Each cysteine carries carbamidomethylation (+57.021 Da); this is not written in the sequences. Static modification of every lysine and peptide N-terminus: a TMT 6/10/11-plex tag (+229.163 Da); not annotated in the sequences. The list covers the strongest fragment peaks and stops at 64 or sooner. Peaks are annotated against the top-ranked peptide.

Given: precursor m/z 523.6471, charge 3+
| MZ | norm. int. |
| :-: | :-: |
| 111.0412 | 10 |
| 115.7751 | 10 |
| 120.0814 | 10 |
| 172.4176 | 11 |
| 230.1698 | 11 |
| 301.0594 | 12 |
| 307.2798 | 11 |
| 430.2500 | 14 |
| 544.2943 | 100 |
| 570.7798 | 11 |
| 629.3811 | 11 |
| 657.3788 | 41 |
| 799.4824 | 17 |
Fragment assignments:
* 799.4824 = y7
* 430.2500 = b2 +EA
* 544.2943 = b3 +N
* 657.3788 = b4 +L
* 629.3811 = a4
* 230.1698 = cleaved tag
Suggested sequence: EANLLNAVIVQR - probable, 90%
Modified residues: only the fixed ones | Molecular formula: C66[13C]4H122N19[15N]O20 | Precursor error: -3.4 ppm | Matched intensity: 72% | Backbone bonds with an ion: 4 of 11 | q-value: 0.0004 | Taxon: Danio rerio

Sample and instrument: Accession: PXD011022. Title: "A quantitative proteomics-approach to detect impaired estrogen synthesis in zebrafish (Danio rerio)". Species sampled: Danio rerio. The enzyme used for digestion was trypsin. The spectra were recorded on Q Exactive.